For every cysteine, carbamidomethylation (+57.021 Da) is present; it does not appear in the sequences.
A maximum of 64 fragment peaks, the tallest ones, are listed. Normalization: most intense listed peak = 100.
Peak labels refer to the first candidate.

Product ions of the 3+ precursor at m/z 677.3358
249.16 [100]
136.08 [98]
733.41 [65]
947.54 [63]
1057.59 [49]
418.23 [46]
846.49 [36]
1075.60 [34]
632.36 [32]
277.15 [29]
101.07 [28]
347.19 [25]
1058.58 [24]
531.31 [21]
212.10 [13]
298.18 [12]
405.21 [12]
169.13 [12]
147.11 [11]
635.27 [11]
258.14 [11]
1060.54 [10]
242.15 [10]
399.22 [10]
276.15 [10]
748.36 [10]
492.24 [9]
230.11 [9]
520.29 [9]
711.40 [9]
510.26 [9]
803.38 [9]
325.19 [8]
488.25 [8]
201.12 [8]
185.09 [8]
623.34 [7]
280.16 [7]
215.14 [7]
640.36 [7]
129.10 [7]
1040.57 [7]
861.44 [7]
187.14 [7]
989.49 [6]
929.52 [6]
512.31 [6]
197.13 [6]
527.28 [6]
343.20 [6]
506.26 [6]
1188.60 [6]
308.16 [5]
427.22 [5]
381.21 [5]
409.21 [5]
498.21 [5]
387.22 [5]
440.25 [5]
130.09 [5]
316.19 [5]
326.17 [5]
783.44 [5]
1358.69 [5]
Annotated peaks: imm. Y at 136.08; imm. Q at 101.07; a3 at 298.18; y4 at 635.27; y8 at 1060.54; y5 at 748.36; y13^2 at 803.38; a2 at 201.12; y6 at 861.44; y7 at 989.49; y9 at 1188.60; b3-H2O at 308.16; y3 at 498.21; b3 at 326.17; y11 at 1358.69
Hits:
- VEPVCSGLQAQILHCYR	confident
Formula: C87H140N26O26S2
Calculated monoisotopic mass: 2028.9874 Da
Mass error: -0.9 ppm
Explained intensity: 22%
Observed mass: 2028.986 Da
Order not shown by the fragments: V1-P3, C5-S6, G7-L8, C15-R17

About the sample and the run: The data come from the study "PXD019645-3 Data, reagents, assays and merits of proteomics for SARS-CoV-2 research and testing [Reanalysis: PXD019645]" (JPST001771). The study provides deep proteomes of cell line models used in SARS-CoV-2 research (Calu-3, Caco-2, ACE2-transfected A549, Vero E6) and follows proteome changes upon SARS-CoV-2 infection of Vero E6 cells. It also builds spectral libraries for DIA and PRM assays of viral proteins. Sample details: material: cells. Digest: trypsin. MS used: Orbitrap Fusion Lumos.